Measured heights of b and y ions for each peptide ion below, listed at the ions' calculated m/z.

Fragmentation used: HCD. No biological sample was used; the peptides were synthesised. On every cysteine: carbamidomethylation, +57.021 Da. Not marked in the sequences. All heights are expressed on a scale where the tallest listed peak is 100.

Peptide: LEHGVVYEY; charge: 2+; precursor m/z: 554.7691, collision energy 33
[182.0812, 100] (y1)
[243.1339, 1] (b2)
[311.1237, 4] (y2)
[380.1928, 13] (b3)
[437.2143, 29] (b4)
[474.1871, 2] (y3)
[536.2827, 62] (b5)
[635.3511, 75] (b6)
[798.4145, 40] (b7)
[927.4570, 23] (b8)

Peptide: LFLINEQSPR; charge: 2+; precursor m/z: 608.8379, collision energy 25
[175.1190, 1] (y1)
[261.1598, 100] (b2)
[272.1717, 13] (y2)
[359.2037, 19] (y3)
[365.6776, 2] (y6(2+))
[374.2438, 59] (b3)
[422.2196, 5] (y7(2+))
[478.7616, 25] (y8(2+))
[487.2623, 18] (y4)
[487.3279, 7] (b4)
[552.2958, 10] (y9(2+))
[601.3708, 2] (b5)
[616.3049, 18] (y5)
[730.3478, 89] (y6)
[843.4319, 59] (y7)
[858.4720, 1] (b7)
[956.5160, 59] (y8)
[1103.5844, 4] (y9)

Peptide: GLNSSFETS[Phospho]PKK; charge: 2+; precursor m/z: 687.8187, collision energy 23
[147.1128, 14] (y1)
[171.1128, 25] (b2)
[285.1557, 30] (b3)
[372.1878, 20] (b4)
[372.2605, 32] (y3)
[459.2198, 8] (b5)
[539.2589, 11] (y4)
[545.7444, 9] (y9(2+))
[602.7659, 100] (y10(2+))
[640.3066, 17] (y5)
[769.3492, 26] (y6)
[836.3785, 5] (b8)
[916.4176, 71] (y7)
[1003.4496, 74] (y8)
[1090.4817, 72] (y9)
[1204.5245, 38] (y10)
[1228.5245, 6] (b11)

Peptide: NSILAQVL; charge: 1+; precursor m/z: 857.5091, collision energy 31
[132.1019, 9] (y1)
[202.0822, 23] (b2)
[315.1663, 100] (b3)
[428.2504, 40] (b4)
[499.2875, 20] (b5)
[627.3461, 12] (b6)
[726.4145, 17] (b7)

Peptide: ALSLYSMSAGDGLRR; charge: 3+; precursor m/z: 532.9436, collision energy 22
[185.1284, 11] (b2)
[272.1605, 4] (b3)
[416.2252, 1] (y8(2+))
[481.7455, 2] (y9(2+))
[525.2615, 12] (y10(2+))
[606.7932, 32] (y11(2+))
[663.3351, 13] (y12(2+))
[706.8512, 100] (y13(2+))
[763.3932, 2] (y14(2+))

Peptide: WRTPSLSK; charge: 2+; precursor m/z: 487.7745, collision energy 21
[147.1128, 100] (y1)
[234.1448, 100] (y2)
[741.4042, 100] (b6)
[828.4363, 100] (b7)